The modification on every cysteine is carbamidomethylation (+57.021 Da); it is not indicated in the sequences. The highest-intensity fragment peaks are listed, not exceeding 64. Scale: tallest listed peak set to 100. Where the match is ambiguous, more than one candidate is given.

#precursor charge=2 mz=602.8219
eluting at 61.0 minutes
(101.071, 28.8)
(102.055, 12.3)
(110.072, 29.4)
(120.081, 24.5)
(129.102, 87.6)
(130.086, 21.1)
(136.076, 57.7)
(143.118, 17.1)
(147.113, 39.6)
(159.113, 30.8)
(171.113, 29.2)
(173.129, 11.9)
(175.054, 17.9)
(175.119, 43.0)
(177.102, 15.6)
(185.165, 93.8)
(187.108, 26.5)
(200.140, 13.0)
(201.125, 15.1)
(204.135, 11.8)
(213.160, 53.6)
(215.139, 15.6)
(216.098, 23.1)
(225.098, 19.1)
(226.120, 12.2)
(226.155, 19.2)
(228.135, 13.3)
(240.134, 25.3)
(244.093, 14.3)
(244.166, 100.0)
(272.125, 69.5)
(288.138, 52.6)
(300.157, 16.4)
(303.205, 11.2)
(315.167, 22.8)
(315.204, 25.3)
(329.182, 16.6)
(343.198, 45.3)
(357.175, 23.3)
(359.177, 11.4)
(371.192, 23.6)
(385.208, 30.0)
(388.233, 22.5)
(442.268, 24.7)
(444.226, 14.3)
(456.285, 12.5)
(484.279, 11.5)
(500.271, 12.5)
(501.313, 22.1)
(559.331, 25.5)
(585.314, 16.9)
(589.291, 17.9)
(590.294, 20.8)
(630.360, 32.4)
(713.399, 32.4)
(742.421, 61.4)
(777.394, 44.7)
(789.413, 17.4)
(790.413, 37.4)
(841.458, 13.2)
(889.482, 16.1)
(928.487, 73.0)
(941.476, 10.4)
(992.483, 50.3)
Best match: VLSQM[+15.9949]ELNVR
Confidence: 99%
PTMs: oxidation on M5
Monoisotopic mass: 1203.6282 Da
Precursor error: +0.9 ppm
Bond coverage: 6 of 9
Observed mass: 1203.629 Da
Residues the ladder does not order: V1-L2, S3-Q4, N8-V9
Labelled peaks:
* 101.071 = imm(Q)
* 102.055 = imm(E)
* 175.119 = y1
* 185.165 = a2
* 213.160 = b2
* 329.182 = internal LSQ
* 357.175 = internal ELN
* 388.233 = y3
* 444.226 = y7-H2O++
* 501.313 = y4
* 630.360 = y5
* 713.399 = y6-CH4SO
* 777.394 = y6
* 841.458 = y7-CH4SO
* 928.487 = y8-CH4SO
* 992.483 = y8

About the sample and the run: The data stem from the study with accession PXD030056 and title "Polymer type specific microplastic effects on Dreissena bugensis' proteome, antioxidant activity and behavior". The sample analysed here came from Dreissena rostriformis bugensis. Recorded for this sample: material: digestive gland. Enzyme: trypsin. Spectrometer: Q Exactive HF-X.